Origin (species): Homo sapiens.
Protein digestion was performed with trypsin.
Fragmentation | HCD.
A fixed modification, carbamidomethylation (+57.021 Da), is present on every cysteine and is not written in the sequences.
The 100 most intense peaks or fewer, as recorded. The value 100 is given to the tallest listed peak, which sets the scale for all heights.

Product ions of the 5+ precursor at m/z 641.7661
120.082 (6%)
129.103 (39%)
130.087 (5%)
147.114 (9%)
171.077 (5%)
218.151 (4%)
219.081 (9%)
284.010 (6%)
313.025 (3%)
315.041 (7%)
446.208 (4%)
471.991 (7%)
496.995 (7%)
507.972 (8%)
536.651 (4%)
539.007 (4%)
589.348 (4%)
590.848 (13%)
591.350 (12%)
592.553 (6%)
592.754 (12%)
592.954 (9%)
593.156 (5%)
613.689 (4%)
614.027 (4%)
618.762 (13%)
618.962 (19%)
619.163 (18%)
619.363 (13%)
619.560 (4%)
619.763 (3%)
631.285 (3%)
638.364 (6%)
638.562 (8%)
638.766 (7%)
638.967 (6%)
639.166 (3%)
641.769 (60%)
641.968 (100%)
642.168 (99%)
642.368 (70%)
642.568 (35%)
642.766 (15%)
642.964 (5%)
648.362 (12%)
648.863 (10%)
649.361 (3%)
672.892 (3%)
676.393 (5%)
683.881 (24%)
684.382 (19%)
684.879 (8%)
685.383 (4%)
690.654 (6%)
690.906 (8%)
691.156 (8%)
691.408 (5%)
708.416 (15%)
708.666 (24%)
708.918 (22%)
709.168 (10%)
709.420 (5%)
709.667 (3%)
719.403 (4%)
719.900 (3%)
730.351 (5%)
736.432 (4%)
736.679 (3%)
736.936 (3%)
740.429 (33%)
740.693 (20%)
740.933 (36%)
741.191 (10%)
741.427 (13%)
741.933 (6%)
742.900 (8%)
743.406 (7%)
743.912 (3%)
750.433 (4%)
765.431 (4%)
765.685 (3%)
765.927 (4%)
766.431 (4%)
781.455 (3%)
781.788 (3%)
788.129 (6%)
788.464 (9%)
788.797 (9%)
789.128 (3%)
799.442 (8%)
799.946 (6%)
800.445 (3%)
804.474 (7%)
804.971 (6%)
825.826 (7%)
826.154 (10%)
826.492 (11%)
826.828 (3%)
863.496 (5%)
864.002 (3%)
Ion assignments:
147.114  y1
218.151  y2
863.496  y8
590.848  y11 2+
648.362  y12 2+
683.881  y13 2+
740.429  y14 2+
804.474  y15 2+
536.651  y15 3+
750.433  y21 3+
788.129  y22 3+
825.826  y23 3+
592.553  y28 5+
618.762  y29 5+
446.208  b4
631.285  b6
730.351  b7
742.900  b14 2+
799.442  b15 2+
613.689  b17 3+
129.103  y1-H2O
130.087  y1-NH3
219.081  a2
638.364  precursor-NH3 5+
641.769  precursor 5+
120.082  immonium F
591.350  y11 2+ isotope
592.754  y28 5+ isotope
592.954  y28 5+ 2nd isotope
593.156  y28 5+ 3rd isotope
614.027  b17 3+ isotope
618.962  y29 5+ isotope
619.163  y29 5+ 2nd isotope
619.363  y29 5+ 3rd isotope
638.562  precursor-NH3 5+ isotope
638.766  precursor-NH3 5+ 2nd isotope
638.967  precursor-NH3 5+ 3rd isotope
641.968  precursor 5+ isotope
642.168  precursor 5+ 2nd isotope
642.368  precursor 5+ 3rd isotope
648.863  y12 2+ isotope
649.361  y12 2+ 2nd isotope
684.382  y13 2+ isotope
684.879  y13 2+ 2nd isotope
685.383  y13 2+ 3rd isotope
740.933  y14 2+ isotope
743.406  b14 2+ isotope
743.912  b14 2+ 2nd isotope
788.464  y22 3+ isotope
788.797  y22 3+ 2nd isotope
789.128  y22 3+ 3rd isotope
799.946  b15 2+ isotope
800.445  b15 2+ 2nd isotope
804.971  y15 2+ isotope
826.154  y23 3+ isotope
826.492  y23 3+ 2nd isotope
826.828  y23 3+ 3rd isotope
Rank 1: DMKAANVLITRDGVLKLADFGLARAFSLAK
Confidence in the match: 99%
Calculated monoisotopic mass: 3203.7853 Da | Backbone bonds with an ion: 16 of 29 | Protein match: Cyclin-dependent kinase 9 (CDK9, P50750) | Order not fixed by the main ion series: K3-A4, A5-N6, T10-V14, F20-L22, A23-L28